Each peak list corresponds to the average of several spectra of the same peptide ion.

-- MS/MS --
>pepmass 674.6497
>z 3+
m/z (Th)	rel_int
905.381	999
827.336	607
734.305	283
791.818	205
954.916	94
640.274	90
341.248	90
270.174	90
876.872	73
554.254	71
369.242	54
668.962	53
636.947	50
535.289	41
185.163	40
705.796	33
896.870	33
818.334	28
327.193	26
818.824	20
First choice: LVGVADGMGDGEDRDNFVR - 0.99
Modifications: none
Share of listed intensity explained: 100%
Cleavages seen: 10 of 18
Order not fixed by the main ion series: G9-D10, G11-D15, N16-R19
Assigned peaks: 535.289 y4, 554.254 y9(2+), 640.274 y11(2+) +GD, 705.796 y12(2+) +M, 734.305 y13(2+) +G, 791.818 y14(2+) +D, 827.336 y15(2+) +A, 876.872 y16(2+) +V, 905.381 y17(2+) +G, 954.916 y18(2+) +V, 636.947 y18(3+), 270.174 b3 +LVG, 369.242 b4 +V, 818.334 y15-H2O(2+), 818.824 y15-NH3(2+), 896.870 y17-NH3(2+), 185.163 a2, 341.248 a4, 668.962 p-NH3(3+), 327.193 VGVA internal

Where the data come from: The sample was obtained from Zea mays. The data were collected using CID fragmentation.